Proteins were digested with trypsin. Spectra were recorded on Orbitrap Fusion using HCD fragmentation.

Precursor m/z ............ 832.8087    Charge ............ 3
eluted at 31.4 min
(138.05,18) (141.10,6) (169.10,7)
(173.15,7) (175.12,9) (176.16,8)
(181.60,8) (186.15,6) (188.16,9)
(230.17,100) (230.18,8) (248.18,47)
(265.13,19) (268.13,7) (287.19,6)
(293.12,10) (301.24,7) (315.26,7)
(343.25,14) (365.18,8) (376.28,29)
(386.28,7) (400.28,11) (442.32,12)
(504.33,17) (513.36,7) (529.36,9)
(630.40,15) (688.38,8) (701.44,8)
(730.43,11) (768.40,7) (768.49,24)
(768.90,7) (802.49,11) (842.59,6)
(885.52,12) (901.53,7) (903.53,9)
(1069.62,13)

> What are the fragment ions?
230.17 = whole tag, 315.26 = a1, 343.25 = b1, 376.28 = y1, 442.32 = b2, 504.33 = y2, 529.36 = b3, 630.40 = b4, 701.44 = b5, 730.43 = y5-NH3, 802.49 = b6, 885.52 = b7-H2O, 901.53 = y7, 903.53 = b7, 1069.62 = y9

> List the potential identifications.
[+229.1629]-LVSTATTAPPSTAPAGPGSVQK[+229.1629] (high, 99%)